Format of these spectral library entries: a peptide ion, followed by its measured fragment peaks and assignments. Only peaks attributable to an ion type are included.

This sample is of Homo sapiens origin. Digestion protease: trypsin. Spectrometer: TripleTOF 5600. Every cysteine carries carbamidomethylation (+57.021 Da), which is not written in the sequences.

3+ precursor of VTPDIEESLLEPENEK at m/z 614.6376
(86.098 597) = imm(L/I)
(173.128 343) = a2
(201.120 141) = b2
(258.143 151) = y2-18
(373.173 136) = y6^2
(390.194 225) = y3
(455.210 296) = int(PDIE)
(470.181 167) = int(EPEN)
(519.237 129) = y4
(526.287 120) = b5
(616.291 1000) = y5
(727.325 442) = y6-18
(745.339 262) = y6
(784.363 227) = b7
(853.395 246) = b8-18
(858.414 286) = y7
(966.482 238) = b9-18
Est. probability: 99%

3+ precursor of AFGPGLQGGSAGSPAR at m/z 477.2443
(86.095 166) = imm(L/I)
(120.079 798) = imm(F)
(175.117 297) = y1
(191.115 297) = a2
(343.213 308) = y3
(430.245 226) = y4
(435.208 156) = y10-18^2
(487.265 1000) = y5
(543.300 297) = b6
(558.294 402) = y6
(597.304 184) = y14-18^2
(627.330 288) = y7-18
(645.323 279) = y7
(741.362 200) = y9-18
(759.373 228) = y9
(854.432 200) = b10-18
Est. probability: 99%